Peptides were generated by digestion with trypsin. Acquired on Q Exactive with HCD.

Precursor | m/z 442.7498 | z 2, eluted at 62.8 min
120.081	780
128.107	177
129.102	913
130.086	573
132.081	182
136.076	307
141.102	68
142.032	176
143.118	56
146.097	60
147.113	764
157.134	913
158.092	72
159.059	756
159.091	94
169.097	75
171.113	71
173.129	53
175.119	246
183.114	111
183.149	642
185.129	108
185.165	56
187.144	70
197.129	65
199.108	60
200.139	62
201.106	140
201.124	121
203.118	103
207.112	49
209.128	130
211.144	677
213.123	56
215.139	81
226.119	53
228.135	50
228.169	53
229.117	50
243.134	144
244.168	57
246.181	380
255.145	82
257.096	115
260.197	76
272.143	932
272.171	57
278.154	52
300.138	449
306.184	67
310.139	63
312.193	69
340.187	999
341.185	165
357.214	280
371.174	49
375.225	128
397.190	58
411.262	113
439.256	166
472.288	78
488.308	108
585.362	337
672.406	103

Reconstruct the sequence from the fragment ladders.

From precursor m/z 442.7498 and charge 2+, the neutral mass comes to 883.485 Da.

y ladder as read from the C-terminus, with water plus a proton (19.018) as the base:
y1 147.113: +128.095 = K
y2 246.181: +99.068 = V
y3 375.225: +129.044 = E
y4 488.308: +113.083 = L/I
y5 585.362: +97.054 = P
How far from the last y ion to MH+? 299.13 = residues not identified by this step

In the b series, reading runs from the N-terminus and begins at a proton (1.007):
b? 300.138: +299.131 = residues not identified by this step
b? 397.190: +97.052 = P

From these steps alone: [299.131 Da]PLEVK. L is written for L/I.

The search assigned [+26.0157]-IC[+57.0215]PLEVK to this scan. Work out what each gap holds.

Gap 299.131 -> [+26.0157]-IC[+57.0215] (299.130)
Peptide mass: 883.484 Da (calculated).

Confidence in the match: 90%
Matched peaks: 147.113: y1, 246.181: y2, 375.225: y3, 488.308: y4, 585.362: y5, 300.138: b2, 397.190: b3, 129.102: y1-H2O, 130.086: y1-NH3, 228.169: y2-H2O, 357.214: y3-H2O, 272.143: a2, 340.187: internal-PLE, 371.174: internal-C[+57.0215]PL, 439.256: internal-PLEV